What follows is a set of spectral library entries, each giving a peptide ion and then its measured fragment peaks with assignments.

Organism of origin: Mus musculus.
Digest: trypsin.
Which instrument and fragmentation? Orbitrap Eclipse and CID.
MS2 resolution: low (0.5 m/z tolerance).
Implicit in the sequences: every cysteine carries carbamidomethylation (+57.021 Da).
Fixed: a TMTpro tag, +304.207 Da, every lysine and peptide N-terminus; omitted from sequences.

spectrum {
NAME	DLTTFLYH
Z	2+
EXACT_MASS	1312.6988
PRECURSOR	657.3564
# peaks
- 301.1 -> 3.6 y2-H2O+
- 301.6 -> 2.8
- 319.2 -> 19.1 y2+
- 350.3 -> 2.2
- 359.4 -> 2.3
- 420.4 -> 7.5 b1+
- 432.6 -> 17.1
- 441.8 -> 2.2
- 451.4 -> 5.7
- 453.0 -> 1.7
- 498.3 -> 5.6
- 508.4 -> 1.6
- 533.6 -> 4.4
- 535.0 -> 1.6
- 539.4 -> 1.6
- 544.3 -> 10.0
- 579.5 -> 3.5 y4+
- 580.5 -> 1.6 y4+ isotope
- 581.9 -> 3.3
- 591.9 -> 4.6
- 592.5 -> 2.1
- 599.3 -> 7.1
- 601.0 -> 18.0
- 604.6 -> 1.7
- 606.4 -> 1.7
- 616.4 -> 2.1 b3-H2O+
- 626.4 -> 3.9
- 629.2 -> 2.4
- 632.8 -> 1.6
- 634.3 -> 5.4
- 634.7 -> 3.8
- 635.5 -> 2.7
- 636.2 -> 1.9
- 639.5 -> 1.7
- 640.3 -> 1.9
- 646.1 -> 1.8
- 648.5 -> 25.4 parent-H2O++
- 695.0 -> 4.5
- 717.5 -> 8.6 b4-H2O+
- 718.3 -> 2.1
- 735.6 -> 14.1 b4+
- 760.3 -> 1.6
- 854.6 -> 2.2 a5+
- 864.6 -> 4.3 b5-H2O+
- 866.6 -> 2.3
- 882.6 -> 34.1 b5+
- 894.6 -> 6.8 y7+
- 907.3 -> 2.1
- 967.6 -> 3.6
- 995.2 -> 4.1
- 995.7 -> 80.3 b6+
- 996.6 -> 5.0 b6+ isotope
- 1087.6 -> 4.0
- 1130.7 -> 7.8 a7+
- 1152.7 -> 4.9
- 1153.8 -> 1.9
- 1155.7 -> 2.4
- 1156.7 -> 2.5
- 1157.6 -> 2.1
- 1158.2 -> 4.5
- 1158.7 -> 100.0 b7+
- 1159.6 -> 4.6 b7+ isotope
- 1160.3 -> 1.7
- 1176.6 -> 1.9
}
Posterior probability: 0.99

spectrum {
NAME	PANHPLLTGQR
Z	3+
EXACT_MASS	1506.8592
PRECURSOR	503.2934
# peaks
- 175.2 -> 3.8
- 183.2 -> 6.5
- 211.2 -> 7.8
- 295.3 -> 2.4
- 304.3 -> 11.5
- 305.3 -> 5.0
- 324.4 -> 3.8
- 340.2 -> 8.2
- 340.9 -> 2.5
- 348.8 -> 17.8
- 354.2 -> 14.7
- 360.3 -> 6.0 y3+
- 362.1 -> 3.2
- 362.8 -> 45.3 b4++
- 384.0 -> 6.2
- 392.3 -> 2.5
- 392.9 -> 100.0 y7++
- 411.5 -> 8.4 b5++
- 452.4 -> 3.0
- 454.0 -> 7.8
- 459.1 -> 3.3
- 459.6 -> 4.3
- 461.4 -> 29.4 y4+
- 468.0 -> 28.0 b6++
- 469.3 -> 2.9
- 473.2 -> 4.6
- 474.0 -> 2.5
- 476.5 -> 2.9
- 481.5 -> 2.9
- 482.5 -> 17.7
- 486.3 -> 4.6
- 488.9 -> 2.6
- 490.8 -> 5.0
- 491.8 -> 12.4
- 494.5 -> 3.5
- 497.6 -> 18.8 parent-H2O+++
- 524.5 -> 10.5 b7++
- 537.8 -> 2.9
- 538.6 -> 3.0
- 566.2 -> 6.5
- 574.6 -> 43.1 y5+ or b8++
- 586.4 -> 3.9
- 587.6 -> 66.8 b3+
- 602.3 -> 17.0
- 603.1 -> 17.8
- 611.8 -> 3.5
- 653.6 -> 2.8
- 666.4 -> 3.1
- 667.4 -> 15.7 b10++
- 674.4 -> 48.1
- 675.3 -> 6.5
- 675.9 -> 7.1
- 676.7 -> 12.5
- 687.6 -> 15.7 y6+
- 688.4 -> 3.5 y6+ isotope
- 689.0 -> 3.5
- 696.6 -> 6.6
- 706.5 -> 2.8
- 707.6 -> 24.9 b4-NH3+
- 724.6 -> 55.7 b4+
- 725.6 -> 5.5 b4+ isotope
- 784.6 -> 92.5 y7+
- 785.6 -> 17.1 y7+ isotope
- 845.6 -> 23.5
}
Posterior probability: 0.99

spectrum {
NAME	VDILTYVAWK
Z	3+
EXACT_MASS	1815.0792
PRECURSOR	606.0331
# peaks
- 319.4 -> 1.9
- 354.9 -> 1.4
- 388.4 -> 1.5
- 403.0 -> 2.0
- 404.4 -> 2.1 b1+
- 435.6 -> 1.4
- 440.0 -> 1.1
- 441.3 -> 1.1
- 450.4 -> 2.6
- 451.4 -> 56.8 y1+
- 452.4 -> 2.6 y1+ isotope
- 459.6 -> 4.9
- 486.2 -> 1.2
- 492.1 -> 1.1
- 496.4 -> 20.1 b6-H2O++
- 505.5 -> 9.8 b6++
- 506.1 -> 3.0
- 508.0 -> 2.0
- 516.9 -> 3.7
- 540.3 -> 1.2
- 546.3 -> 1.3
- 547.4 -> 1.0
- 549.4 -> 1.1
- 555.0 -> 58.9 b7++
- 556.0 -> 2.1
- 558.8 -> 1.1
- 560.9 -> 1.4
- 561.4 -> 1.3
- 562.4 -> 3.1
- 565.7 -> 1.2
- 588.0 -> 1.0
- 588.5 -> 1.9
- 589.8 -> 2.6
- 590.5 -> 100.0 b8++
- 593.7 -> 1.5
- 597.0 -> 5.6
- 619.6 -> 2.6
- 636.5 -> 2.2
- 637.6 -> 56.1 y2+
- 660.3 -> 1.1
- 669.5 -> 2.7
- 674.8 -> 2.5
- 683.5 -> 37.9 b9++
- 684.1 -> 4.6
- 688.7 -> 1.0
- 690.4 -> 1.8
- 707.5 -> 1.5
- 708.6 -> 22.4 y3+
- 709.4 -> 1.6 y3+ isotope
- 745.7 -> 1.3
- 760.4 -> 1.6
- 778.5 -> 1.5
- 804.5 -> 1.5
- 807.6 -> 2.2 y4+
- 809.2 -> 1.1
- 828.6 -> 2.5 b5-H2O+
- 846.7 -> 3.7 b5+
- 870.7 -> 1.1
- 899.5 -> 1.9
- 1009.7 -> 3.5 b6+
- 1032.7 -> 2.4
- 1108.8 -> 2.2 b7+
- 1179.8 -> 10.1 b8+
- 1180.4 -> 1.7
}
Posterior probability: 0.99

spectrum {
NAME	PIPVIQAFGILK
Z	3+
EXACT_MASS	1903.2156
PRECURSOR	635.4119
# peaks
- 345.3 -> 2.4
- 388.3 -> 3.9
- 404.2 -> 2.0
- 412.8 -> 3.4
- 441.6 -> 2.6
- 450.3 -> 5.5
- 451.4 -> 90.2 y1+
- 452.2 -> 2.8
- 453.5 -> 2.4
- 461.4 -> 1.9
- 477.0 -> 8.2 y6++ or b6++
- 512.4 -> 34.7 b7++
- 513.0 -> 5.2
- 515.1 -> 3.3
- 515.9 -> 9.0
- 522.3 -> 3.8
- 536.5 -> 2.5
- 544.0 -> 2.0
- 546.5 -> 3.7 y2-H2O+
- 547.4 -> 2.7
- 548.6 -> 7.5
- 556.6 -> 1.8
- 562.5 -> 1.8
- 563.5 -> 3.5
- 564.5 -> 58.5 y2+
- 572.2 -> 8.7
- 578.4 -> 1.9
- 580.5 -> 3.9
- 586.0 -> 29.5 b8++
- 589.4 -> 2.2
- 592.0 -> 5.5
- 597.4 -> 2.0
- 605.4 -> 1.9
- 607.6 -> 6.3
- 613.6 -> 3.1
- 614.5 -> 67.2 b9++
- 617.4 -> 6.9
- 618.3 -> 7.4
- 622.0 -> 1.8
- 623.6 -> 1.8
- 626.6 -> 2.6
- 657.0 -> 6.3
- 670.3 -> 1.8
- 671.0 -> 100.0 b10++
- 671.8 -> 12.1
- 674.3 -> 3.1
- 677.6 -> 5.5 y3+
- 699.0 -> 3.1
- 711.7 -> 4.4 b4+
- 716.6 -> 2.0 y4-H2O+
- 727.6 -> 94.3 b11++
- 728.4 -> 8.4
- 729.3 -> 2.0
- 730.9 -> 1.9
- 734.7 -> 15.5 y4+
- 736.4 -> 2.1
- 779.9 -> 2.1
- 780.7 -> 3.4
- 824.7 -> 3.0 b5+
- 849.7 -> 1.8
- 870.0 -> 1.9
- 881.7 -> 4.0 y5+
- 952.8 -> 4.7
- 1023.7 -> 3.3
}
Posterior probability: 0.99

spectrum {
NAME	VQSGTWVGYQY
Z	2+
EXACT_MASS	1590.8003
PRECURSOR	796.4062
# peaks
- 247.2 -> 1.9
- 292.2 -> 11.8 y2-H2O+
- 293.2 -> 7.3
- 310.2 -> 13.6 y2+
- 349.2 -> 10.1
- 404.5 -> 6.7 b1+
- 448.5 -> 6.5
- 451.4 -> 3.8
- 467.4 -> 2.3
- 473.6 -> 10.2 y3+
- 482.4 -> 5.0
- 512.3 -> 4.4 y4-H2O+
- 530.5 -> 25.8 y4+
- 532.0 -> 25.6
- 551.5 -> 4.3
- 560.5 -> 22.5
- 561.3 -> 2.8
- 612.5 -> 1.9 y5-NH3+
- 618.9 -> 2.5
- 619.5 -> 2.1 b3+
- 629.5 -> 26.1 y5+
- 632.9 -> 3.6
- 634.3 -> 2.1
- 642.0 -> 45.8
- 676.5 -> 2.2 b4+
- 689.3 -> 2.0
- 697.0 -> 15.1
- 697.9 -> 2.6
- 705.9 -> 16.3
- 706.6 -> 2.0
- 718.8 -> 2.4
- 756.3 -> 2.4
- 759.6 -> 3.7 b5-H2O+
- 763.6 -> 2.0
- 764.4 -> 2.9
- 765.5 -> 2.8
- 767.6 -> 2.0
- 768.6 -> 2.5
- 775.3 -> 35.8
- 777.6 -> 18.7 b5+
- 778.5 -> 6.1 b5+ isotope
- 779.1 -> 7.8
- 781.3 -> 3.2
- 784.2 -> 2.5
- 787.5 -> 9.8 parent-H2O++
- 815.5 -> 9.6 y6+
- 832.8 -> 3.4
- 852.5 -> 2.5
- 879.5 -> 2.9
- 888.3 -> 1.9
- 911.0 -> 4.5
- 963.6 -> 42.6 b6+
- 964.3 -> 1.9
- 1060.5 -> 3.1 y9+
- 1061.5 -> 2.7
- 1062.2 -> 4.2
- 1062.7 -> 100.0 b7+
- 1063.7 -> 5.6 b7+ isotope
- 1076.5 -> 2.3
- 1119.7 -> 22.4 b8+
- 1188.6 -> 8.8 y10+
- 1282.9 -> 49.1 b9+
- 1283.9 -> 3.5 b9+ isotope
- 1431.9 -> 2.7
}
Posterior probability: 0.99